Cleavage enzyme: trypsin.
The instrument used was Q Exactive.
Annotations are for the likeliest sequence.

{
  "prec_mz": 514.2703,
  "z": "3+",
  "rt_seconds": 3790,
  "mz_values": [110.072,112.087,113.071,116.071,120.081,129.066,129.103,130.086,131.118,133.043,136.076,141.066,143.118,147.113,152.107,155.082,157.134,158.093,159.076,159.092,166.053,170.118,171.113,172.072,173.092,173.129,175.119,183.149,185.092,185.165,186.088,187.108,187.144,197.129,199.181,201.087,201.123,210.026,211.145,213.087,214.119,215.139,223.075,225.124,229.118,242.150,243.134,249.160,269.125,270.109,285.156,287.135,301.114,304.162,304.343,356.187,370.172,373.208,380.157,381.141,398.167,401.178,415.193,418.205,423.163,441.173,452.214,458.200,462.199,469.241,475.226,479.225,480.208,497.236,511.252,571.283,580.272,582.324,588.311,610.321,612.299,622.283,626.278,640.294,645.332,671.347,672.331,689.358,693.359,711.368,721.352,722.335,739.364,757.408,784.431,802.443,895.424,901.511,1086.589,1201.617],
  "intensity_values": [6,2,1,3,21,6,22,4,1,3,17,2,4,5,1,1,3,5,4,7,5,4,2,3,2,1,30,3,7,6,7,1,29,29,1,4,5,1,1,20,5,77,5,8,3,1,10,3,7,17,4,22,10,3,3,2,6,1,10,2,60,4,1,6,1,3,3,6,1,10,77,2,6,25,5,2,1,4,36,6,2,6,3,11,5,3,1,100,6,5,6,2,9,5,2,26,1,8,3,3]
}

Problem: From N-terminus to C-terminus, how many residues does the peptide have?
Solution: A total of 14 residues.

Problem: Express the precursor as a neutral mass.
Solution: Evaluating 3 × (m/z − 1.00728) gives 1539.789 Da.

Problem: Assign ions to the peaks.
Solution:
* 175.119 = y(1) +R
* 304.162 = y(2) +E
* 418.205 = y(3) +N
* 475.226 = y(4) +G
* 588.311 = y(5) +I
* 689.358 = y(6) +T
* 802.443 = y(7) +I
* 901.511 = y(8) +V
* 1086.589 = y(10) +GQ
* 1201.617 = y(11) +D
* 243.134 = b(2) +EL
* 640.294 = b(6)
* 739.364 = b(7) +V
* 158.093 = y(1)-NH3
* 287.135 = y(2)-NH3
* 401.178 = y(3)-NH3
* 458.200 = y(4)-NH3
* 571.283 = y(5)-NH3
* 671.347 = y(6)-H2O
* 672.331 = y(6)-NH3
* 784.431 = y(7)-H2O
* 225.124 = b(2)-H2O
* 622.283 = b(6)-H2O
* 721.352 = b(7)-H2O
* 722.335 = b(7)-NH3
* 215.139 = a(2)
* 612.299 = a(6)
* 711.368 = a(7)
* 143.118 = int(IG-CO)
* 171.113 = int(IG)
* 172.072 = int(GN)
* 183.149 = int(LP-CO)
* 185.092 = int(PD-CO)
* 186.088 = int(GQ)
* 211.145 = int(LP)
* 213.087 = int(PD)
* 270.109 = int(PDG)
* 285.156 = int(GQV)
* 301.114 = int(DGQ)
* 398.167 = int(PDGQ)
* 497.236 = int(PDGQV)
* 610.321 = int(PDGQVI)
* 112.087 = Imm-R-NH3

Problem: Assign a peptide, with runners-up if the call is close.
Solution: ELPDGQVITIGNER
Confidence in the match: 0.99

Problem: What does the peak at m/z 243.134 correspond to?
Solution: What appears at m/z 243.134 is b(2), namely the first 2 residues (EL), charge 1+.